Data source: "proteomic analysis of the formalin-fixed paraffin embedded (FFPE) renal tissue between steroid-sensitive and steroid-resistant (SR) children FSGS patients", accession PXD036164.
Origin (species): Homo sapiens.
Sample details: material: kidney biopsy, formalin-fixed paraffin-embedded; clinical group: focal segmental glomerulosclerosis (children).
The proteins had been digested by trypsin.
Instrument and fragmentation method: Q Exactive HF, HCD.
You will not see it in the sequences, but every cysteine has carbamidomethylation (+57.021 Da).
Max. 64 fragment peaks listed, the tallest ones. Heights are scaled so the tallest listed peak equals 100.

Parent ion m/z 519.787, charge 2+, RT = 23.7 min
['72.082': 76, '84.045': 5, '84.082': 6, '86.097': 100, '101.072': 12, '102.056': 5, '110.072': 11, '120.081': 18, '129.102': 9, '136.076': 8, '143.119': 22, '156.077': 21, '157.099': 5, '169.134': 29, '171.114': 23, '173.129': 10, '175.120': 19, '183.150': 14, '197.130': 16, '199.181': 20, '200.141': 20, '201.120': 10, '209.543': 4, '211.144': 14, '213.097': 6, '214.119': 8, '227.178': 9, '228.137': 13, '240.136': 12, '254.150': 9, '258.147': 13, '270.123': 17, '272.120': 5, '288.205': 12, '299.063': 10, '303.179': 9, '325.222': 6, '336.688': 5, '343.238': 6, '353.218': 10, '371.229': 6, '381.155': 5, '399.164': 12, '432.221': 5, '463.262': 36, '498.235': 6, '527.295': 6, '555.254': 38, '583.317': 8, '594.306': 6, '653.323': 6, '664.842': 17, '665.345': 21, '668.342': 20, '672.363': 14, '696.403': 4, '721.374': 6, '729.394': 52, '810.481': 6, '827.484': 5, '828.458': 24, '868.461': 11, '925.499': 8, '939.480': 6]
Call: VASLIGVEGGH 0.99
PTMs: none
Calculated monoisotopic mass: 1037.5506 Da
Intensity explained: 50%
Backbone bonds with an ion: 10 of 10
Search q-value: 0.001
From protein: Dipeptidase 1 (DPEP1, P16444)
Position in protein: 134-144
Neutral mass: 1037.559 Da
Cleavage: one end was not made by the enzyme
Peaks accounted for:
| m/z | ion |
|---|---|
| 156.077 | y1 |
| 213.097 | y2 |
| 270.123 | y3 |
| 399.164 | y4 |
| 498.235 | y5 |
| 555.254 | y6 |
| 668.342 | y7 |
| 868.461 | y9 |
| 939.480 | y10 |
| 171.114 | b2 |
| 258.147 | b3 |
| 371.229 | b4 |
| 381.155 | y4-H2O |
| 240.136 | b3-H2O |
| 353.218 | b4-H2O |
| 143.119 | a2 |
| 343.238 | a4 |
| 129.102 | internal-GV-CO |
| 157.099 | internal-GV |
| 199.181 | internal-LI-CO |
| 227.178 | internal-LI |
| 72.082 | V immonium |
| 84.045 | E-H2O immonium |
| 86.097 | L/I immonium |
| 102.056 | E immonium |
| 110.072 | H immonium |